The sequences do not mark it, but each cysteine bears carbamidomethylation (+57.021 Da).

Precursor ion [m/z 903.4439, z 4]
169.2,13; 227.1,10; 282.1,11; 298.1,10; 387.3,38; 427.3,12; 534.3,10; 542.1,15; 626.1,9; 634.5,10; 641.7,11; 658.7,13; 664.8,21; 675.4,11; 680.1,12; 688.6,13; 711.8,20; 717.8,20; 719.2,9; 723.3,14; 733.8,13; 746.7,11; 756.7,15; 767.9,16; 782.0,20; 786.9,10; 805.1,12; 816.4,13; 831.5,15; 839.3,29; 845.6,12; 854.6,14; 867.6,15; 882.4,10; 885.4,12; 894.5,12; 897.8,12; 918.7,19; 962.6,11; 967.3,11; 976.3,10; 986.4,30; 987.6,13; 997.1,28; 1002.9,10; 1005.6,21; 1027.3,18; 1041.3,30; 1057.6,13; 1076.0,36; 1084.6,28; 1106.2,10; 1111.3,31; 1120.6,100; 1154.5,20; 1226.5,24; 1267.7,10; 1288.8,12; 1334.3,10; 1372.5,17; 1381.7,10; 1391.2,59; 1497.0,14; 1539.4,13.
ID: TDKLVKEFDVIHAPNQSSASAPDVDDPEAFPALS
Reliability: strong
Calculated mass: 3609.7475 Da
Intensity explained: 26%
Backbone bonds with an ion: 12 of 33
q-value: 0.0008
Assignments: {"y4": 387.3, "y5": 534.3, "y8": 831.5, "b15++": 854.6, "b16++": 918.7, "b18++": 1005.6, "b19++": 1041.3, "b20++": 1084.6, "b21-H2O++": 1111.3, "b23++": 1226.5, "b11": 1288.8, "y13": 1372.5, "b26-H2O++": 1381.7, "b13": 1497.0, "b29++": 1539.4}

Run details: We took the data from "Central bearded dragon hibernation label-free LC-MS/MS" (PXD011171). Taxon: Pogona vitticeps. Digestion of the proteins employed trypsin. MS/MS acquired on Orbitrap Fusion Lumos. Fragment masses are of low resolution, good to about 0.5 m/z.